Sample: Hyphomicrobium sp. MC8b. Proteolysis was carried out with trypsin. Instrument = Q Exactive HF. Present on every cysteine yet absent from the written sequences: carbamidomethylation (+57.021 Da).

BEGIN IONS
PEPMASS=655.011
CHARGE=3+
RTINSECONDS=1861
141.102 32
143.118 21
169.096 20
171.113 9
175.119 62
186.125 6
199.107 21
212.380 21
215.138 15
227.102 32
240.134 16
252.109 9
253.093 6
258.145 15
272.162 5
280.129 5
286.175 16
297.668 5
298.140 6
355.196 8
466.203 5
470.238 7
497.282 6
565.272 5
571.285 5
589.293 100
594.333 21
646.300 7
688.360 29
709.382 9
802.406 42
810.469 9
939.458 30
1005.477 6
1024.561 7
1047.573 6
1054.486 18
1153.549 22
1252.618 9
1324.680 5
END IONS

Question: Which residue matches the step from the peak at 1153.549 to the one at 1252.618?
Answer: The step is 99.069; valine (V) has residue mass 99.068 and matches it.

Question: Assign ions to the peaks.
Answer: y1 +R = 175.119, y5 = 589.293, y6 +V = 688.360, y7 +N = 802.406, y8 +H = 939.458, y8^2 = 470.238, y9 +D = 1054.486, y10 +V = 1153.549, y11 +V = 1252.618, b2 +AP = 169.096, b3 +E = 298.140, b8 = 810.469, b10 +VD = 1024.561, y5-H2O = 571.285, b3-H2O = 280.129, a2 = 141.102, internal-AV-CO = 143.118, internal-AV = 171.113, internal-PT = 199.107, internal-TL = 215.138, internal-PE = 227.102, internal-EK-H2O = 240.134, internal-HN = 252.109, internal-DH = 253.093, internal-EK = 258.145, internal-TLA = 286.175, internal-PEK = 355.196, internal-VDHN = 466.203

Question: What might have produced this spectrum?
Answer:
- APEKTLAVVDHNVPTTDR [99%]

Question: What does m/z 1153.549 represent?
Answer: Identity of m/z 1153.549: y10 - the last 10 residues (VDHNVPTTDR), charge 1+.

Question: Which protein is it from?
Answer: 3-isopropylmalate dehydratase large subunit (leuC, A0A1I7NT87, Hyphomicrobium facile), residues 53 to 70 (other genes whose proteins hold it: 1).